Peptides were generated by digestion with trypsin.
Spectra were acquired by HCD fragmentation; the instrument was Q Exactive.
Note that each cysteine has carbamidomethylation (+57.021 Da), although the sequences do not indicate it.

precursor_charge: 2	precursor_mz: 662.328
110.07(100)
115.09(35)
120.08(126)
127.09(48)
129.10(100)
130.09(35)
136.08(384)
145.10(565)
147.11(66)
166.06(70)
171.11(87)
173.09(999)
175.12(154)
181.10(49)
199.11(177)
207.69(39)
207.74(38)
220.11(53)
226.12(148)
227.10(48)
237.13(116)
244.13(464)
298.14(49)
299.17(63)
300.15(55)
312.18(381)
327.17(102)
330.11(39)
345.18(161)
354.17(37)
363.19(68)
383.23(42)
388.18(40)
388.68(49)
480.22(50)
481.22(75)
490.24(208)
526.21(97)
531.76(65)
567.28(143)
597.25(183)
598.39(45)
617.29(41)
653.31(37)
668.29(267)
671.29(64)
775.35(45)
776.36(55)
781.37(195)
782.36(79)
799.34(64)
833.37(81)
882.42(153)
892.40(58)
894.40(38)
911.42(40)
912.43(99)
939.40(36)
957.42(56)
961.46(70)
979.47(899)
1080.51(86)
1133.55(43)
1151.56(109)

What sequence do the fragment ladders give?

The precursor at m/z 662.328, charge 2+, has a neutral mass of 1322.641 Da.

y ladder, read from the C-terminal end, beginning with water plus a proton (19.018):
y1 147.11: +128.09 = K
y3 363.19: +216.08 = a mass that would fit D + T, or E + S
y4 526.21: +163.02 = M(+31.99)
y5 597.25: +71.04 = A
y6 668.29: +71.04 = A
y7 781.37: +113.08 = L/I
y8 882.42: +101.05 = T
y9 979.47: +97.05 = P
y10 1080.51: +101.04 = T
y11 1151.56: +71.05 = A
Remainder from the last y ion to MH+: 172.09 = a mass that would fit A + T

b ladder, starting at 1.007 for a proton, read from the N-terminus:
b2 173.09: +172.08 = a mass that would fit A + T
b3 244.13: +71.04 = A
b4 345.18: +101.05 = T
b 961.46: +616.28 = a gap (residues unknown)
MH+ less water exceeds the last b ion by 344.18, corresponding to a gap (residues unknown)

The steps fix <172.08>ATPTLAAM[+31.9898]<216.08>K, where a mass stands for residues that they leave open. Each L may be isoleucine.

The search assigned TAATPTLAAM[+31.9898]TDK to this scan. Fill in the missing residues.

172.08: TA, 172.085 by calculation
216.08: TD, 216.075 by calculation
Its calculated mass is 1322.639 Da, and the precursor gives 1322.641.

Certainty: good
Annotated peaks:
y1-H2O: 129.10
y1-NH3: 130.09
a2: 145.10
y1: 147.11
int TP-CO: 171.11
b2: 173.09
int TP-H2O: 181.10
int TP: 199.11
b3-H2O: 226.12
b3: 244.13
int TPT: 300.15
b4-H2O: 327.17
b4: 345.18
y3: 363.19
int PTLA: 383.23
y9 2+: 490.24
y4: 526.21
y10-H2O 2+: 531.76
y11-H2O 2+: 567.28
y5: 597.25
int PTLAAM[+31.9898]: 617.29
y6: 668.29
y7: 781.37
y8: 882.42
b10: 961.46
y9: 979.47
y10: 1080.51
y11-H2O: 1133.55
y11: 1151.56